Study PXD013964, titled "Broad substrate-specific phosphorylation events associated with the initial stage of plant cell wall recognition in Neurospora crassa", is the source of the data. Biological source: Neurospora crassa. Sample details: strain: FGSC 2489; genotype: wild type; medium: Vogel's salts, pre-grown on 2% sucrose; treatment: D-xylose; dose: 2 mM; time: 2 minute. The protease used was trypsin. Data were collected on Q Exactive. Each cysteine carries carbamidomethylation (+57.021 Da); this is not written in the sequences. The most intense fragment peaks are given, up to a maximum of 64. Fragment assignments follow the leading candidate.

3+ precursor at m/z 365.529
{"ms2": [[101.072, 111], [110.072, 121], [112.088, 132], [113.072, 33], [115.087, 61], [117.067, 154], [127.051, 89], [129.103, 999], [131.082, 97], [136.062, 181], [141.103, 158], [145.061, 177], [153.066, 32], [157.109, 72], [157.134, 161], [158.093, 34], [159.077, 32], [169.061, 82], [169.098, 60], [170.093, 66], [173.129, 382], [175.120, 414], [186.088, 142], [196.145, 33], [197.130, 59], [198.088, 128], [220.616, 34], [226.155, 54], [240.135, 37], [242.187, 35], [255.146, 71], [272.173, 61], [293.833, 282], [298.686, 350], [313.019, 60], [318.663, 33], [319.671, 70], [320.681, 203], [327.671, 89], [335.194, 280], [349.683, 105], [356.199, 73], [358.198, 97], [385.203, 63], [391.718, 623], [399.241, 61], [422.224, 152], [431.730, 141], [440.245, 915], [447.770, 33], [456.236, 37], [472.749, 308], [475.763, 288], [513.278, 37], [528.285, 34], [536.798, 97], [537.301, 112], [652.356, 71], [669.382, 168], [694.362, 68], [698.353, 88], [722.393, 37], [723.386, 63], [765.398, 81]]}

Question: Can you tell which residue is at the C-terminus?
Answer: Arginine (R).

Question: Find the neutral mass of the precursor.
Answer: Neutral mass = 3 × (m/z − 1.00728) = 1093.565 Da.

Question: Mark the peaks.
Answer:
112.088 → immonium R-NH3
117.067 → a2+
127.051 → b2-H2O+
145.061 → b2+
157.109 → y1-H2O+
158.093 → y1-NH3+
175.120 → y1+
198.088 → b3-H2O+
240.135 → int. APA
255.146 → y2-NH3+
272.173 → y2+
293.833 → y8+++
298.686 → y5++
356.199 → y6++
391.718 → y7++
431.730 → y8-NH3++
440.245 → y8++
475.763 → y9++
694.362 → y6-NH3+
765.398 → y7-NH3+

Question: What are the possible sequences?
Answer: {"GSAPADRPAPR": 0.99}